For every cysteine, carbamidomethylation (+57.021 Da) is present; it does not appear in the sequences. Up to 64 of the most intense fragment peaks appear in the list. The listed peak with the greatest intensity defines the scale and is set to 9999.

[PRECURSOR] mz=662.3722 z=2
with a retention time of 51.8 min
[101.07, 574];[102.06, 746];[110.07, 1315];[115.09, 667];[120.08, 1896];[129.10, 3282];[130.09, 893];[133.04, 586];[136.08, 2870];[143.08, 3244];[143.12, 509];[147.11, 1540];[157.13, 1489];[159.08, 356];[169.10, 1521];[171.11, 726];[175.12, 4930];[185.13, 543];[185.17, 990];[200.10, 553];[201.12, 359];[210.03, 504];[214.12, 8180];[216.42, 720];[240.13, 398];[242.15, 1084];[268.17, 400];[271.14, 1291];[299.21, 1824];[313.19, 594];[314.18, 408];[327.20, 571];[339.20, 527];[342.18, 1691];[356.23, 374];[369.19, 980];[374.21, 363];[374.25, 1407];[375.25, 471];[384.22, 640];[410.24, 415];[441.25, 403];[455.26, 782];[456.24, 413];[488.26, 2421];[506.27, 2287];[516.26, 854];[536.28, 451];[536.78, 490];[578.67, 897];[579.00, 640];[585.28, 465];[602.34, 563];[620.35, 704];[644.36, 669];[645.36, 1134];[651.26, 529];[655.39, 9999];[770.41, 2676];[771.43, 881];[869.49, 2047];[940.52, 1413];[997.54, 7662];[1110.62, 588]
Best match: AAAIGAVDPALAQR [very strong, 99%]
PTMs: none | Chemical formula: C57H98N18O18 | Precursor mass error: -0.6 ppm | Cleavages seen: 9 of 13 | Protein: Uncharacterized protein (Esi_0000_0251, D8LB55) | Protein positions: 36-49 | Taxon: Ectocarpus siliculosus | Precursor neutral mass: 1322.730 Da | Residues whose order the peaks leave open: P9-L11, A12-Q13
Interpreted peaks:
[101.07, 574] imm. Q;[102.06, 746] n/a;[110.07, 1315] n/a;[115.09, 667] a2;[120.08, 1896] n/a;[129.10, 3282] n/a;[130.09, 893] n/a;[133.04, 586] n/a;[136.08, 2870] n/a;[143.08, 3244] b2;[143.12, 509] IG-CO internal;[147.11, 1540] n/a;[157.13, 1489] AI-CO internal;[159.08, 356] n/a;[169.10, 1521] PA internal;[171.11, 726] IG internal;[175.12, 4930] y1;[185.13, 543] AI internal;[185.17, 990] n/a;[200.10, 553] AQ internal;[201.12, 359] n/a;[210.03, 504] n/a;[214.12, 8180] b3;[216.42, 720] n/a;[240.13, 398] n/a;[242.15, 1084] AIG internal;[268.17, 400] n/a;[271.14, 1291] n/a;[299.21, 1824] a4;[313.19, 594] LAQ internal;[314.18, 408] n/a;[327.20, 571] b4;[339.20, 527] n/a;[342.18, 1691] n/a;[356.23, 374] a5;[369.19, 980] n/a;[374.21, 363] y3;[374.25, 1407] n/a;[375.25, 471] n/a;[384.22, 640] b5;[410.24, 415] n/a;[441.25, 403] n/a;[455.26, 782] b6;[456.24, 413] n/a;[488.26, 2421] n/a;[506.27, 2287] n/a;[516.26, 854] n/a;[536.28, 451] n/a;[536.78, 490] n/a;[578.67, 897] n/a;[579.00, 640] n/a;[585.28, 465] n/a;[602.34, 563] n/a;[620.35, 704] n/a;[644.36, 669] n/a;[645.36, 1134] n/a;[651.26, 529] n/a;[655.39, 9999] y6;[770.41, 2676] y7;[771.43, 881] n/a;[869.49, 2047] y8;[940.52, 1413] y9;[997.54, 7662] y10;[1110.62, 588] y11

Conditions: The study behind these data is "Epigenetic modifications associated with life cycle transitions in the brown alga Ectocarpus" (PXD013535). Sample source (organism): Ectocarpus siliculosus. Conditions of this sample: strain: Ec32; material: histones from isolated nuclei; extract: acid-extracted histones, SDS-PAGE gel band, protease digest. The proteins underwent trypsin digestion. Measured on Q Exactive HF-X (HCD).